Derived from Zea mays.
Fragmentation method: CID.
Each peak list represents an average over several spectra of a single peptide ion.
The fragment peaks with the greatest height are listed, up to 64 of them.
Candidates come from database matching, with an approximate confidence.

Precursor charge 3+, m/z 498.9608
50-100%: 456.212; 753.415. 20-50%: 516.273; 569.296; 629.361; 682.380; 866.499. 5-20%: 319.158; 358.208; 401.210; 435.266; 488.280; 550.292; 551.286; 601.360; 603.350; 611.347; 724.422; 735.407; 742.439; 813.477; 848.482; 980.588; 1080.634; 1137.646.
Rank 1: PLFGTLIALLHN(+0.98)GK
P(correct): 99%
PTMs: deamidation on N12
Elemental formula: C71H115N17O18
Stretches of unproven order: P1-F3, N12-K14
Peak labels: 319.158: y(3) +N(+0.98)GK, 456.212: y(4) +H, 569.296: y(5) +L, 682.380: y(6) +L, 753.415: y(7) +A, 866.499: y(8) +I, 1080.634: y(10) +TL, 1137.646: y(11) +G, 358.208: b(3) +PLF, 516.273: b(5) +GT, 629.361: b(6) +L, 742.439: b(7) +I, 813.477: b(8) +A, 611.347: b(6)-H2O, 488.280: a(5), 601.360: a(6), 435.266: int ALLH